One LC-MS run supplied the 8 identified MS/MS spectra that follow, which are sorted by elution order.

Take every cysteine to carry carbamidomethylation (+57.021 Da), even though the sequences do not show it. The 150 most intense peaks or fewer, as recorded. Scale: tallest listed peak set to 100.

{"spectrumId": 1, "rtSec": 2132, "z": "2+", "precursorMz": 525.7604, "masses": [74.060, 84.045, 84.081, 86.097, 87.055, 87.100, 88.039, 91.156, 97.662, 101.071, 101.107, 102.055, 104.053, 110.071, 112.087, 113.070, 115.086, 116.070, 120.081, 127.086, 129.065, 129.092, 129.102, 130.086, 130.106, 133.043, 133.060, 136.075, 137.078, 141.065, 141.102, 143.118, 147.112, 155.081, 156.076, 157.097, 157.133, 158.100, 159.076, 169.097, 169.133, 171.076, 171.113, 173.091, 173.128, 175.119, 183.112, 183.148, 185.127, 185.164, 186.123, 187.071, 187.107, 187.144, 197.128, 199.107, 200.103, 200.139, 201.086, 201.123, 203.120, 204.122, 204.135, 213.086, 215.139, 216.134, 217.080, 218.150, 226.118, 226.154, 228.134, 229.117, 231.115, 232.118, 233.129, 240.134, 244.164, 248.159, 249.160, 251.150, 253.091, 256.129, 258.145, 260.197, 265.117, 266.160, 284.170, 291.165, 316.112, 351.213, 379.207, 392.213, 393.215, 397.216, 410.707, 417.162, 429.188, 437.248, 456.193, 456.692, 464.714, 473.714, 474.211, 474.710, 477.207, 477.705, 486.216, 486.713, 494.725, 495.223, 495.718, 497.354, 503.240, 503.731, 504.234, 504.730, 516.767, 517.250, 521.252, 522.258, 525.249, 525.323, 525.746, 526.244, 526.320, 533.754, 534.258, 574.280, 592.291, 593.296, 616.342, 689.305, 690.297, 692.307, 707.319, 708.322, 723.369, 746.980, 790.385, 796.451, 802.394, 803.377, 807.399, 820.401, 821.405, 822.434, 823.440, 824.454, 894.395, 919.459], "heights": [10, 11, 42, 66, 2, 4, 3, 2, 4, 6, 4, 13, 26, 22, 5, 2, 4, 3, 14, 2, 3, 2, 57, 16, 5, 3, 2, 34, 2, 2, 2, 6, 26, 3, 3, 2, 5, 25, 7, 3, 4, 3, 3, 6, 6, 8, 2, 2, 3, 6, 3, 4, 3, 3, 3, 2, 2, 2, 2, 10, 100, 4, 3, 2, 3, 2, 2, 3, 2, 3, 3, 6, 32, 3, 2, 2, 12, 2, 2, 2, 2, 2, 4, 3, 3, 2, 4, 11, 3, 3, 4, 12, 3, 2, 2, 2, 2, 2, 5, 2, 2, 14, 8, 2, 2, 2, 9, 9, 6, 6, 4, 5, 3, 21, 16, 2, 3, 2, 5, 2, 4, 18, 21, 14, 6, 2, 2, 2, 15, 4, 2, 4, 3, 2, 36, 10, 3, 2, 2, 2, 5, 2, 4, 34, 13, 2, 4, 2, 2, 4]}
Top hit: MVLN[Deamidated]AETSGK
Probability: 0.99
Other possibilities: none
Annotated peaks: immonium T at 74.06, immonium E-H2O at 84.05, immonium K-NH3 at 84.08, immonium L/I at 86.10, immonium L/I iso1 at 87.10, immonium K at 101.11, immonium E at 102.06, immonium M at 104.05, y(1)-H2O at 129.10, y(1)-NH3 at 130.09, y(1)-H2O iso1 at 130.11, y(1) at 147.11, int N[Deamidated]A-CO at 159.08, int AE-CO at 173.09, y(2)-H2O at 186.12, int N[Deamidated]A at 187.07, y(2)-NH3 at 187.11, int AE at 201.09, int LN[Deamidated]-CO at 201.12, a(2) at 203.12, a(2) iso1 at 204.12, y(2) at 204.14, int LN[Deamidated] at 229.12, b(2) at 231.12, b(2) iso1 at 232.12, y(3) at 291.17, int N[Deamidated]AE at 316.11, y(4) at 392.21, y(4) iso1 at 393.22, y(8) 2+ at 410.71, int N[Deamidated]AET at 417.16, y(5)-H2O at 503.24, prec-NH3 2+ at 517.25, y(5) at 521.25, y(5) iso1 at 522.26, y(6)-H2O at 574.28, y(6) at 592.29, y(6) iso1 at 593.30, y(7)-H2O at 689.31, y(7)-NH3 at 690.30, y(7) at 707.32, y(7) iso1 at 708.32, y(8)-H2O at 802.39, y(8)-NH3 at 803.38, y(8) at 820.40, y(8) iso1 at 821.41

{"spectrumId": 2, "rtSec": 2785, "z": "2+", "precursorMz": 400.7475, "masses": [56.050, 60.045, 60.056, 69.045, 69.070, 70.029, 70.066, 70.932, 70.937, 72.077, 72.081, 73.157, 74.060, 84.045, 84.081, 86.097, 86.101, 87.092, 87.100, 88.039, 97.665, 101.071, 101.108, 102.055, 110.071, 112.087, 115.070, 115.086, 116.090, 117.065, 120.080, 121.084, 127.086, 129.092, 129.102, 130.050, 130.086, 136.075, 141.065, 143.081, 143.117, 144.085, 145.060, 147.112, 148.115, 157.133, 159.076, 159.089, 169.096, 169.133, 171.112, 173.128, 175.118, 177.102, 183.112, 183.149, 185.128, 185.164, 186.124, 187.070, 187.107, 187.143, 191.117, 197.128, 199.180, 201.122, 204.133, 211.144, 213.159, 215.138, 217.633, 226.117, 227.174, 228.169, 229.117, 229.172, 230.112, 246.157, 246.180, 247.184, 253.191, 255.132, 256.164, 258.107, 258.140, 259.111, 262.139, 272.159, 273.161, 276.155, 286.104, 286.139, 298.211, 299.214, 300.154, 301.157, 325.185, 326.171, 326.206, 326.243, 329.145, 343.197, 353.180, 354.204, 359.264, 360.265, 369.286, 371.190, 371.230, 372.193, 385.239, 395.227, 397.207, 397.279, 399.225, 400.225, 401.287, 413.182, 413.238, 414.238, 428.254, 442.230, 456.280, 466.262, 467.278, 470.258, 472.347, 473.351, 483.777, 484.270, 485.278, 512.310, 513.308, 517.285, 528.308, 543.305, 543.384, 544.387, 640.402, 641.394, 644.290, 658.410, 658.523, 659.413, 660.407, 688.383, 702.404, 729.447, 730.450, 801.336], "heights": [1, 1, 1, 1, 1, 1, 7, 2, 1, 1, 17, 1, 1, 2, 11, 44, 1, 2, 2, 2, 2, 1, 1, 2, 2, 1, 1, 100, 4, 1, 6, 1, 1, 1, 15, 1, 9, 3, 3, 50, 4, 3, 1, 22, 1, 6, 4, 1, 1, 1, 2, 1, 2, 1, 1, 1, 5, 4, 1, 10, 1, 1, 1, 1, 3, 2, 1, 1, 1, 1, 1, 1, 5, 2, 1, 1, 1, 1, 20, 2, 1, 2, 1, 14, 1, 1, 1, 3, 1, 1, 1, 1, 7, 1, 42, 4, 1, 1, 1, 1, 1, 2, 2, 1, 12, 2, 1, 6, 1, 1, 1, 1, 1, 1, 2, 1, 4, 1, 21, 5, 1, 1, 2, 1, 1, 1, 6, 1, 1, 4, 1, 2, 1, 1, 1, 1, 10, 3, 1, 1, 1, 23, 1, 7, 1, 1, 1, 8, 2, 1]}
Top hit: AAN[Deamidated]ALLVK
Probability: 0.99
Other possibilities: none
Annotated peaks: immonium V at 72.08, immonium K-NH3 at 84.08, immonium L/I at 86.10, immonium L/I iso1 at 87.10, immonium K at 101.11, a(2) at 115.09, a(2) iso1 at 116.09, y(1)-H2O at 129.10, y(1)-NH3 at 130.09, b(2) at 143.08, b(2) iso1 at 144.09, y(1) at 147.11, y(1) iso1 at 148.12, int AL-CO at 157.13, int AN[Deamidated]-CO at 159.08, int AL at 185.13, int LV-CO at 185.16, int AN[Deamidated] at 187.07, int LL-CO at 199.18, int LV at 213.16, int LL at 227.17, y(2)-H2O at 228.17, y(2)-H2O iso1 at 229.17, a(3) at 230.11, y(2) at 246.18, y(2) iso1 at 247.18, b(3) at 258.11, b(3) iso1 at 259.11, int ALL at 298.21, int ALL iso1 at 299.21, int N[Deamidated]AL at 300.15, int N[Deamidated]AL iso1 at 301.16, int LLV at 326.24, b(4) at 329.15, y(3) at 359.26, y(3) iso1 at 360.27, int AN[Deamidated]AL at 371.19, int AN[Deamidated]AL iso1 at 372.19, int ALLV at 397.28, int N[Deamidated]ALL at 413.24, int N[Deamidated]ALL iso1 at 414.24, b(5) at 442.23, y(4) at 472.35, y(4) iso1 at 473.35, y(5) at 543.38, y(5) iso1 at 544.39, y(6) at 658.41, y(6) iso1 at 659.41, y(7) at 729.45, y(7) iso1 at 730.45

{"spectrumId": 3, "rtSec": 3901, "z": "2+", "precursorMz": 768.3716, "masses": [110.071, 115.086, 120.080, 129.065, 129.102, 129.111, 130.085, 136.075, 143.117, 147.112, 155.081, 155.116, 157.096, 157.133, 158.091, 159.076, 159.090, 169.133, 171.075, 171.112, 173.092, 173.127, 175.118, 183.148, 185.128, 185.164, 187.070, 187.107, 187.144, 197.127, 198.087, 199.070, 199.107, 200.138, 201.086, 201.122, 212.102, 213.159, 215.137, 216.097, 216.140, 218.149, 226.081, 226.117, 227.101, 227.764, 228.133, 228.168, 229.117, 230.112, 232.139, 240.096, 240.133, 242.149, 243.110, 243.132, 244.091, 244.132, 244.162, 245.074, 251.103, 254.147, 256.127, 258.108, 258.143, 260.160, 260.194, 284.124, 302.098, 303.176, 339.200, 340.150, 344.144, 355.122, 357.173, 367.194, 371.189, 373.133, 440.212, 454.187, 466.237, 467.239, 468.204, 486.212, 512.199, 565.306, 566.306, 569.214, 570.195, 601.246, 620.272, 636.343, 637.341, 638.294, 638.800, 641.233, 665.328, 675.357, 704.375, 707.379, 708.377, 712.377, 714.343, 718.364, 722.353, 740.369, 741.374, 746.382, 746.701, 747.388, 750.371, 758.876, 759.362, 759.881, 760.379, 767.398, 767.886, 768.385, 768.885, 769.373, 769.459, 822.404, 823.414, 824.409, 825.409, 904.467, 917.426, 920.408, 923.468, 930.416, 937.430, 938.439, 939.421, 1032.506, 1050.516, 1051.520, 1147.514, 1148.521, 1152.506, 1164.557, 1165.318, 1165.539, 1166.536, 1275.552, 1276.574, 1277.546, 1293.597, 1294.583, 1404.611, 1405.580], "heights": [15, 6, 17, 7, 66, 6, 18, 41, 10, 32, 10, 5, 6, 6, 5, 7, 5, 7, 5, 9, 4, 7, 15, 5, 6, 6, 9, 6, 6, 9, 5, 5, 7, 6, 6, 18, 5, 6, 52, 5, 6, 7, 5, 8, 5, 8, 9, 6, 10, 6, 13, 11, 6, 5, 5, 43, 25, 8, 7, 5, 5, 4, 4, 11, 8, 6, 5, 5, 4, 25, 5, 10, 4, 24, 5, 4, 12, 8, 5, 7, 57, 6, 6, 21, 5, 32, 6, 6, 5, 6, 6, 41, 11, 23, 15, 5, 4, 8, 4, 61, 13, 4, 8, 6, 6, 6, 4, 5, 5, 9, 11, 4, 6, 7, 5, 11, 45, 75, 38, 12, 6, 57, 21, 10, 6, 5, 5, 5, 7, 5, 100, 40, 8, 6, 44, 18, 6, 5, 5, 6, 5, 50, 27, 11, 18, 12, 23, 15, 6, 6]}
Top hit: IEQN[Deamidated]LDDAAVYAGR
Probability: 0.99
Other possibilities: none
Annotated peaks: int AG at 129.07, immonium Y at 136.08, int AV-CO at 143.12, y(1)-NH3 at 158.09, int DA-CO at 159.08, int AV at 171.11, y(1) at 175.12, int DA at 187.07, int N[Deamidated]L-CO at 201.12, a(2) at 215.14, int QN[Deamidated]-CO at 216.10, a(2) iso1 at 216.14, int N[Deamidated]L at 229.12, int EQ-CO at 230.11, y(2) at 232.14, int EQ-H2O at 240.10, int AAV at 242.15, b(2) at 243.13, int QN[Deamidated] at 244.09, int EQ at 258.11, int DDA at 302.10, y(3) at 303.18, int N[Deamidated]LD at 344.14, int EQN[Deamidated]-H2O at 355.12, int QN[Deamidated]L at 357.17, b(3) at 371.19, int EQN[Deamidated] at 373.13, y(4) at 466.24, y(4) iso1 at 467.24, b(4)-H2O at 468.20, b(4) at 486.21, y(5) at 565.31, y(5) iso1 at 566.31, y(6) at 636.34, y(6) iso1 at 637.34, y(12)-H2O 2+ at 638.29, y(12)-H2O 2+ iso1 at 638.80, y(7) at 707.38, y(7) iso1 at 708.38, prec-H2O 2+ at 759.36, y(8) at 822.40, y(8) iso1 at 823.41, y(9)-NH3 at 920.41, y(9) at 937.43, y(9) iso1 at 938.44, y(10)-H2O at 1032.51, y(10) at 1050.52, y(10) iso1 at 1051.52, y(11) at 1165.54, y(11) iso1 at 1166.54, y(12)-NH3 at 1276.57, y(12) at 1293.60

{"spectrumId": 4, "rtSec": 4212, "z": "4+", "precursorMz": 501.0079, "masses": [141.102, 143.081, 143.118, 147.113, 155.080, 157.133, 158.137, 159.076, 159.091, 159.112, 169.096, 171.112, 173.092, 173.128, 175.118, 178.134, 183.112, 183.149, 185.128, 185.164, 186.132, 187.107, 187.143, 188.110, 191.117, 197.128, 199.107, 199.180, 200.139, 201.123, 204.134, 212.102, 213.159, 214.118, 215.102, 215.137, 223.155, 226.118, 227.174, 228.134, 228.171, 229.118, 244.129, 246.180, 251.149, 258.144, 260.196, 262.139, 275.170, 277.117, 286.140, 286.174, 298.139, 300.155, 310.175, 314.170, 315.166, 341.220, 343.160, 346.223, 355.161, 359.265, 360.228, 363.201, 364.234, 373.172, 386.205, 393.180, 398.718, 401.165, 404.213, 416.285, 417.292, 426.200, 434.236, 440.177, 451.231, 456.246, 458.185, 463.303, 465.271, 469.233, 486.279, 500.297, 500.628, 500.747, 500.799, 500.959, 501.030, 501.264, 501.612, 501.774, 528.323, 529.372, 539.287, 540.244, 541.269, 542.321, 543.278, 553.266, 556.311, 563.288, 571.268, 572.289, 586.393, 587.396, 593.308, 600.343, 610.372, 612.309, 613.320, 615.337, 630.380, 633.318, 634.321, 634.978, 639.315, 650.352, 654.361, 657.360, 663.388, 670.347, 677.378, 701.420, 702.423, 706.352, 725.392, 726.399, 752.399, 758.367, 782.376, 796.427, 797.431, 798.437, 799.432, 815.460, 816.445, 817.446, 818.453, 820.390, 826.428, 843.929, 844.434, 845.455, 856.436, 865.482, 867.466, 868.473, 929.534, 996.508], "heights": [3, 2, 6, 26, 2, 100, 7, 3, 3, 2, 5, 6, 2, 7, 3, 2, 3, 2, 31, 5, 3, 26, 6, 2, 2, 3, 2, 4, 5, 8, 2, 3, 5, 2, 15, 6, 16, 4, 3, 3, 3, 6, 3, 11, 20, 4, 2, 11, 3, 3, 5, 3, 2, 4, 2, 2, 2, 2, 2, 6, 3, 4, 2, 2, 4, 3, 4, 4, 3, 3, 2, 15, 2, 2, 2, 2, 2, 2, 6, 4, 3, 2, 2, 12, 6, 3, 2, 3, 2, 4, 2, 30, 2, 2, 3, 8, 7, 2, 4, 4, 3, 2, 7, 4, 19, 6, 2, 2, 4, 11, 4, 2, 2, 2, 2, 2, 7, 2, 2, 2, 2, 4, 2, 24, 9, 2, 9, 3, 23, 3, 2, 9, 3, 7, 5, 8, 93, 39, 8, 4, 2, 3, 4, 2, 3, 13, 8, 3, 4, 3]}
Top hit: VDVASAKDAFEAALAHEQK picked at isotope +1
Probability: 0.99
Other possibilities: none
Annotated peaks: y(1) at 147.11, a(2) at 187.11, a(2) iso1 at 188.11, b(2) at 215.10, y(2)-NH3 at 258.14, y(2) at 275.17, a(3) at 286.17, b(3) at 314.17, y(6) 2+ at 363.20, y(3)-H2O at 386.21, y(7) 2+ at 398.72, y(3) at 404.21, y(8) 2+ at 434.24, y(4) at 541.27, b(6) at 543.28, y(10)-H2O 2+ at 563.29, y(10) 2+ at 572.29, y(5) at 612.31, y(6) at 725.39, y(6) iso1 at 726.40, y(7) at 796.43, y(7) iso1 at 797.43, y(16) 2+ at 843.93, y(16) 2+ iso1 at 844.43, y(8) at 867.47, y(8) iso1 at 868.47, y(9) at 996.51

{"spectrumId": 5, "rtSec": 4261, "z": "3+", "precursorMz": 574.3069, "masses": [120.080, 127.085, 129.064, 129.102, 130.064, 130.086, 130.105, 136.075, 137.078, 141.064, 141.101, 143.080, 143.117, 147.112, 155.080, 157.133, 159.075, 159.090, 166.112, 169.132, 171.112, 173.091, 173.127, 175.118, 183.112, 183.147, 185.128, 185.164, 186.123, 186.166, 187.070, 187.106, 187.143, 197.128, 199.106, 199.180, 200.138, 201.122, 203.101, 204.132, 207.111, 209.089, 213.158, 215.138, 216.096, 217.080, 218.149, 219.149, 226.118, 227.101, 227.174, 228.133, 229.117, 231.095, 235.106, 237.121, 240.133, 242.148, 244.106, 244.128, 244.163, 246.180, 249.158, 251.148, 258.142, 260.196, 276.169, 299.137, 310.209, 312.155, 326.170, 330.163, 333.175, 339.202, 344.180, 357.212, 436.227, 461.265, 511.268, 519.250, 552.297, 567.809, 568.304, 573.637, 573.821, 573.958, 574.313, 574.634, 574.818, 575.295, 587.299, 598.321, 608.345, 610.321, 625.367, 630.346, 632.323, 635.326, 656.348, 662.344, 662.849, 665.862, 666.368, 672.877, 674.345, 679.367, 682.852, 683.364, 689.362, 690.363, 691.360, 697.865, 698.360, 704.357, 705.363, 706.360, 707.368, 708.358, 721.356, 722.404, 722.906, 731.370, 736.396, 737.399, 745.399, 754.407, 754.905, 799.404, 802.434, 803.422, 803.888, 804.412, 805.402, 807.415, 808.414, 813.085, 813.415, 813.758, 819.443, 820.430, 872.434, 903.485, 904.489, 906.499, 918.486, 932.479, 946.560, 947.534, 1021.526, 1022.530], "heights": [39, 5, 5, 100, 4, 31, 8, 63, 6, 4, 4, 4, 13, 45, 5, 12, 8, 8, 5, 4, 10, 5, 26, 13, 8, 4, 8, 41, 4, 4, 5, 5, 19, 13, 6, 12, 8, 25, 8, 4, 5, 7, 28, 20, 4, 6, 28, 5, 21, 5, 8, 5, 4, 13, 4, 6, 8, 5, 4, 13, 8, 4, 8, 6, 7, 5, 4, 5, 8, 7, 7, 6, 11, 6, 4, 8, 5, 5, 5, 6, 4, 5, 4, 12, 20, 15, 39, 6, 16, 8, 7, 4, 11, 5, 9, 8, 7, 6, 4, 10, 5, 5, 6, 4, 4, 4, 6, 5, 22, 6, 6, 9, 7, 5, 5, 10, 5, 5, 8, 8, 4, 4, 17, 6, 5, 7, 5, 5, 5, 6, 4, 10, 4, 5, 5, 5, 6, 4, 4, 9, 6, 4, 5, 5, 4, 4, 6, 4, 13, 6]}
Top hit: N[Deamidated]KITEIN[Deamidated]GLGAFKDAK
Probability: 0.99
Other possibilities: none
Annotated peaks: immonium F at 120.08, y(1)-H2O at 129.10, y(1)-NH3 at 130.09, y(1)-H2O iso1 at 130.11, y(1) at 147.11, y(2)-H2O at 200.14, y(2)-NH3 at 201.12, y(2) at 218.15, y(2) iso1 at 219.15, b(2)-H2O at 226.12, b(2)-NH3 at 227.10, int GLG at 228.13, int LGA at 242.15, b(2) at 244.13, int ITE-H2O at 326.17, y(3) at 333.18, b(3)-H2O at 339.20, int ITE at 344.18, b(3) at 357.21, y(4) at 461.27, y(10) 2+ at 511.27, y(11) 2+ at 567.81, b(5) at 587.30, y(12) 2+ at 632.32, y(6)-NH3 at 662.34, y(13)-NH3 2+ at 674.35, y(6) at 679.37, y(13) 2+ at 682.85, b(6)-NH3 at 683.36, y(7) at 736.40, y(7) iso1 at 737.40, b(8) at 872.43, y(9) at 906.50, y(10) at 1021.53, y(10) iso1 at 1022.53

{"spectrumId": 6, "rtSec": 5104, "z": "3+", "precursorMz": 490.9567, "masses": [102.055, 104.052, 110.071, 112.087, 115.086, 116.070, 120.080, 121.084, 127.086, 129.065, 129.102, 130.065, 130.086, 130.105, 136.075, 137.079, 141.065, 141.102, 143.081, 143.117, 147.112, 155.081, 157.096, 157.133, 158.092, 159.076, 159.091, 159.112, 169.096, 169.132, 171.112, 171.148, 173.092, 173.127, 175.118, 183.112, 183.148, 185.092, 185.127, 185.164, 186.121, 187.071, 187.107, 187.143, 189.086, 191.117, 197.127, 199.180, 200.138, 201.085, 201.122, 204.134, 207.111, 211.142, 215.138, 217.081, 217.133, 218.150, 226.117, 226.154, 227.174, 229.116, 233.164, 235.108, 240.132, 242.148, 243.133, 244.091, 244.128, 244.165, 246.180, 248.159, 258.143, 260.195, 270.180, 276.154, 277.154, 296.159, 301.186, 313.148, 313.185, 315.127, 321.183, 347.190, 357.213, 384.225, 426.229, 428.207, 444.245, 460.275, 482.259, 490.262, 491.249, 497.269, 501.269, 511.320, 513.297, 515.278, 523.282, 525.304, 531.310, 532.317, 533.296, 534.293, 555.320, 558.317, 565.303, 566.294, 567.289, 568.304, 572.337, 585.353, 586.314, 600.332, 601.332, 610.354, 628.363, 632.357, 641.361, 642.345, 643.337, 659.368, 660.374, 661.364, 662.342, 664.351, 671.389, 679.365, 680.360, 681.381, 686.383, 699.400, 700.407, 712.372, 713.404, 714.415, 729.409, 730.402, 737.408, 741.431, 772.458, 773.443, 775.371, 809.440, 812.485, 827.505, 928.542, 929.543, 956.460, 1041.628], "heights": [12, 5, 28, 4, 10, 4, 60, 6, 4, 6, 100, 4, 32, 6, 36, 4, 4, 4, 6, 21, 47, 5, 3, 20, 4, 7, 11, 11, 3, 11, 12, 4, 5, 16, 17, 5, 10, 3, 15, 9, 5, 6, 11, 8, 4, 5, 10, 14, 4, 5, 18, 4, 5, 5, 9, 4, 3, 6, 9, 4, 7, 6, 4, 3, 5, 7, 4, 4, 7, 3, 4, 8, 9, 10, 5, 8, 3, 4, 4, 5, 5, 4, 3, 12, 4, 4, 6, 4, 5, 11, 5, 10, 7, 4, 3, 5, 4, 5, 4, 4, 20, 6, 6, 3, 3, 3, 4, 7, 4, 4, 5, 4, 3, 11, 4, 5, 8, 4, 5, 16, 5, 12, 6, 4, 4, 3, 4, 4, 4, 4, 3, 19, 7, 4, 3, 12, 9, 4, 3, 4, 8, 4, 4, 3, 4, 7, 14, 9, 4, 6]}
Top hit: VSDKLGVIQALAQ[Deamidated]K
Probability: 0.99
Other possibilities: none
Annotated peaks: y(1)-H2O at 129.10, y(1)-NH3 at 130.09, y(1)-H2O iso1 at 130.11, y(1) at 147.11, a(2) at 159.11, b(2)-H2O at 169.10, b(2) at 187.11, y(2)-H2O at 258.14, int LGV at 270.18, y(2) at 276.15, y(2) iso1 at 277.15, int IQA at 313.19, y(3) at 347.19, int DKL at 357.21, int QALA at 384.23, int SDKL at 444.25, y(4) at 460.28, b(5)-H2O at 525.30, y(5) at 531.31, y(5) iso1 at 532.32, a(6) at 572.34, b(6) at 600.33, b(6) iso1 at 601.33, y(6)-NH3 at 642.35, y(6) at 659.37, y(6) iso1 at 660.37, b(7) at 699.40, b(7) iso1 at 700.41, y(7) at 772.46, b(8) at 812.49, y(9) at 928.54, y(9) iso1 at 929.54, y(10) at 1041.63

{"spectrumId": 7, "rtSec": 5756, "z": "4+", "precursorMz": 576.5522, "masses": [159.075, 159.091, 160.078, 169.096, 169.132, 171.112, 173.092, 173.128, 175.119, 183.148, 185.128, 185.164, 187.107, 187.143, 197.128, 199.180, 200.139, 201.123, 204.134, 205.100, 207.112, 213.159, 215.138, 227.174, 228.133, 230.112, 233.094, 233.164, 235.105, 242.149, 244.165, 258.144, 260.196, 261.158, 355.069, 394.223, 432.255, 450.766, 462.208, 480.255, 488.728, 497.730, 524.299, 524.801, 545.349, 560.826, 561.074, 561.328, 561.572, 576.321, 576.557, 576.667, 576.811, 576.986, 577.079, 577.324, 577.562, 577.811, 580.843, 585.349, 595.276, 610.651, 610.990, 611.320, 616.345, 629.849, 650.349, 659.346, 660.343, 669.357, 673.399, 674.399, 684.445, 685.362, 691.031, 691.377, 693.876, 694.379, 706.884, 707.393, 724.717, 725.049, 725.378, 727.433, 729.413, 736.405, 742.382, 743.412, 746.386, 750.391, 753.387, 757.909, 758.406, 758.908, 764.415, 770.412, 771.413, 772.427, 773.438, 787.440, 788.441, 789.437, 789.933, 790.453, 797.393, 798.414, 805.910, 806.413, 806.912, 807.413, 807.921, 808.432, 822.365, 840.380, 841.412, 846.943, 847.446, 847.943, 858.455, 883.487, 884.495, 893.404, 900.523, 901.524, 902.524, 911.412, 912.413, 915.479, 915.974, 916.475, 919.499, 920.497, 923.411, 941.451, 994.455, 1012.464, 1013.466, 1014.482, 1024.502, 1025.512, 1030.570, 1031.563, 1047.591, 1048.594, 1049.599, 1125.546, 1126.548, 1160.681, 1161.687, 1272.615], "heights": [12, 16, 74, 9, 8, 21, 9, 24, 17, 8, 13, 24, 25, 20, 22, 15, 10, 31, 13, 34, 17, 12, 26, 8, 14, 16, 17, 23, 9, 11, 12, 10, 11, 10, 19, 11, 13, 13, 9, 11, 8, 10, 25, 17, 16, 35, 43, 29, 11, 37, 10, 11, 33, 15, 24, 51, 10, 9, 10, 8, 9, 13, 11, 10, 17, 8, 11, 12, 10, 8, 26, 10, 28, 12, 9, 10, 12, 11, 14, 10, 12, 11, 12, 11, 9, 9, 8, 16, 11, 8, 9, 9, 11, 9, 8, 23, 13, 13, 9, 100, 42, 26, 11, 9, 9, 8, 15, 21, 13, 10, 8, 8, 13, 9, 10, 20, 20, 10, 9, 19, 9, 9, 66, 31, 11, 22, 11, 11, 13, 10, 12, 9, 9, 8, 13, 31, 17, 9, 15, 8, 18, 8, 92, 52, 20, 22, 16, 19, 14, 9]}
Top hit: MTGALHN[Deamidated]SGTTAIFINQLREK
Probability: 0.90
Other possibilities: none
Annotated peaks: a(2) at 205.10, int TGA at 230.11, b(2) at 233.09, int GAL at 242.15, y(2)-H2O at 258.14, y(6) 2+ at 394.22, y(3) at 432.26, y(7) 2+ at 450.77, y(8) 2+ at 524.30, y(8) 2+ iso1 at 524.80, y(9) 2+ at 580.84, y(16) 3+ at 610.65, y(16) 3+ iso1 at 610.99, y(16) 3+ iso2 at 611.32, y(5) at 673.40, y(5) iso1 at 674.40, y(19) 3+ at 691.03, y(20) 3+ at 724.72, y(20) 3+ iso1 at 725.05, y(20) 3+ iso2 at 725.38, y(6)-NH3 at 770.41, y(6)-NH3 iso1 at 771.41, y(6) at 787.44, y(6) iso1 at 788.44, y(6) iso2 at 789.44, y(15) 2+ at 846.94, y(15) 2+ iso1 at 847.45, y(15) 2+ iso2 at 847.94, y(7)-NH3 at 883.49, y(7)-NH3 iso1 at 884.50, y(7) at 900.52, y(7) iso1 at 901.52, y(7) iso2 at 902.52, y(16) 2+ at 915.48, y(16) 2+ iso1 at 915.97, y(16) 2+ iso2 at 916.48, y(8)-NH3 at 1030.57, y(8) at 1047.59, y(8) iso1 at 1048.59, y(8) iso2 at 1049.60, y(9) at 1160.68, y(9) iso1 at 1161.69

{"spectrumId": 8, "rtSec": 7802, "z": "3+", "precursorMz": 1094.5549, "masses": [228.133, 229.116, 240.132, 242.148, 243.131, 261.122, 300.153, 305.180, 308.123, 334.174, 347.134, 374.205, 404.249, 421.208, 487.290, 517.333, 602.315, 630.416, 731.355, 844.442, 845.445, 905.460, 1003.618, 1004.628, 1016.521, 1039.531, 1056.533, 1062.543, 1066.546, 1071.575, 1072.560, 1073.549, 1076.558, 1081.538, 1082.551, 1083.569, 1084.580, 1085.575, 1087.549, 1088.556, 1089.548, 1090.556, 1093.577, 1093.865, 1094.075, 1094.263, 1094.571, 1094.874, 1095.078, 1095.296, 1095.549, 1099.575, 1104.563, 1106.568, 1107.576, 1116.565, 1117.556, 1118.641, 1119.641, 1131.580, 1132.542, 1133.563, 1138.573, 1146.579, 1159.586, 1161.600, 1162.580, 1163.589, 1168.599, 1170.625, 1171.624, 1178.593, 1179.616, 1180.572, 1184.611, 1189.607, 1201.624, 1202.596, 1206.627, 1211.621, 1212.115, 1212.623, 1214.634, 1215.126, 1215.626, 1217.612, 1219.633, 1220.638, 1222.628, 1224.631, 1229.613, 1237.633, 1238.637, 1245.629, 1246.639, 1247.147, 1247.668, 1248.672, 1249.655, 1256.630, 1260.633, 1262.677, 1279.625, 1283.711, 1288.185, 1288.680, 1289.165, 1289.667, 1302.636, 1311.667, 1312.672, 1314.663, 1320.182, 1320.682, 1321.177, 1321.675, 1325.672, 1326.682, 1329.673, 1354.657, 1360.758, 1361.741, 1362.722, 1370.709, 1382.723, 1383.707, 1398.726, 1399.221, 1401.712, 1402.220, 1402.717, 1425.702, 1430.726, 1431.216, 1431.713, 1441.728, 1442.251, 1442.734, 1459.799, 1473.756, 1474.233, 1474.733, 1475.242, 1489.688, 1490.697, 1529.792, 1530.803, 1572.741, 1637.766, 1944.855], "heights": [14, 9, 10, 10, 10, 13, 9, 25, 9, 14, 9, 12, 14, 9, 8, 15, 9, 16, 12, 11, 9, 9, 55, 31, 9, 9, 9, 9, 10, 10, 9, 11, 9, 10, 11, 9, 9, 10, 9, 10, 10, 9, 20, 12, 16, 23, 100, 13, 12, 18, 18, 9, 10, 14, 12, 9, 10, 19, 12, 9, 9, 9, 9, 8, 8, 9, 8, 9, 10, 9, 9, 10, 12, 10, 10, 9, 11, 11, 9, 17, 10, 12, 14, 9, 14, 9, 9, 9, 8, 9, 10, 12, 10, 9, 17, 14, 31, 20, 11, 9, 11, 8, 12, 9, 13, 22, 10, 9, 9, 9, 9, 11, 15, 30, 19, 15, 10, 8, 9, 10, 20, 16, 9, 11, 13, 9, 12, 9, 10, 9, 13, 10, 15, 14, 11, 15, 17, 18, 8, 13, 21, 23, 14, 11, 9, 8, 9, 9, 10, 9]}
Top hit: GYISGYFATDM[Oxidation]ERLEAVLEDPYILLVSAK picked at isotope +2
Probability: 0.90
Other possibilities: none
Annotated peaks: int EAV at 300.15, y(3) at 305.18, int SGY at 308.12, b(3) at 334.17, int PYI at 374.21, y(4) at 404.25, b(4) at 421.21, int PYIL at 487.29, y(5) at 517.33, y(6) at 630.42, y(9) at 1003.62, y(9) iso1 at 1004.63, y(10) at 1118.64, y(10) iso1 at 1119.64, y(22)-H2O 2+ at 1237.63, y(22) 2+ at 1246.64, y(22) 2+ iso1 at 1247.15, y(11) at 1247.67, y(11) iso1 at 1248.67, y(23)-CH4SO 2+ at 1288.19, y(23)-CH4SO 2+ iso1 at 1288.68, y(23)-NH3 2+ at 1311.67, y(23) 2+ at 1320.18, y(23) 2+ iso1 at 1320.68, y(23) 2+ iso2 at 1321.18, y(23) 2+ iso3 at 1321.68, y(12) at 1360.76, y(24) 2+ at 1401.71, y(24) 2+ iso1 at 1402.22, y(24) 2+ iso2 at 1402.72, y(26) 2+ at 1473.76

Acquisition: Experimental condition: organism: Homo sapiens; material: dental calculus (archaeological). The protease here was trypsin. Instrument: Q Exactive Plus, HCD.